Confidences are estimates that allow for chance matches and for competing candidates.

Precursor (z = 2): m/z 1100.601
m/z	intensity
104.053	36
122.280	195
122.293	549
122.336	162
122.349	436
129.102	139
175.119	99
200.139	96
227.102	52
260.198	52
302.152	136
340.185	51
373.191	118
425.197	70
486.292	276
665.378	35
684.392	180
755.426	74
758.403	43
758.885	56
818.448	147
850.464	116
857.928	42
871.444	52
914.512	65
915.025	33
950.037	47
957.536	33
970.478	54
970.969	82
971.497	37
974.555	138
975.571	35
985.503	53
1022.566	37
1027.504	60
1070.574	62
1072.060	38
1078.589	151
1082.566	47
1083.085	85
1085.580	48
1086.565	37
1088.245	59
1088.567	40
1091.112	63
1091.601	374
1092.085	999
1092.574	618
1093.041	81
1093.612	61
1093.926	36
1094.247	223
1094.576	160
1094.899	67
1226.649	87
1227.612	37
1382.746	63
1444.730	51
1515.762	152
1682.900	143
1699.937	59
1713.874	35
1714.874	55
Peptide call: GLMAKPSGEIIERPITANFR (probable)
PTMs: none
Share of listed intensity explained: 37%
Bonds covered: 8 of 19
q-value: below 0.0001
Protein match: DNA-directed RNA polymerase subunit beta' (rpoC, B2UQY1)
Protein's organism: Akkermansia muciniphila
Matched peaks:
- 104.05: immonium M
- 175.12: y1
- 302.15: b3
- 373.19: b4
- 665.38: y11++
- 758.40: y13++
- 818.45: y7
- 850.46: y15++
- 871.44: b9
- 914.51: y16++
- 950.04: y17++
- 957.54: y8-NH3
- 974.56: y8
- 1085.58: y9-H2O
- 1086.57: y9-NH3
- 1091.60: parent-H2O++
- 1092.09: parent-NH3++
- 1226.65: b12
- 1382.75: b13
- 1682.90: y15-NH3
- 1699.94: y15

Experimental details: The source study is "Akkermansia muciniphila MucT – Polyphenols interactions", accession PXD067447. Species sampled: Akkermansia muciniphila ATCC BAA-835. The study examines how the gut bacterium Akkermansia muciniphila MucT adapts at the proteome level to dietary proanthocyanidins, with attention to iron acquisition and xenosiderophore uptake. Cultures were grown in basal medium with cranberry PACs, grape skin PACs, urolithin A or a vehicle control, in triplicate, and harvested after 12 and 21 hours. Sample conditions: strain: MucT (ATCC BAA-835); material: cells; medium: basal medium; treatment: vehicle control; time: 21 h. The proteins had been digested by trypsin. The measurements used Orbitrap Exploris 480 as the mass spectrometer and HCD for fragmentation.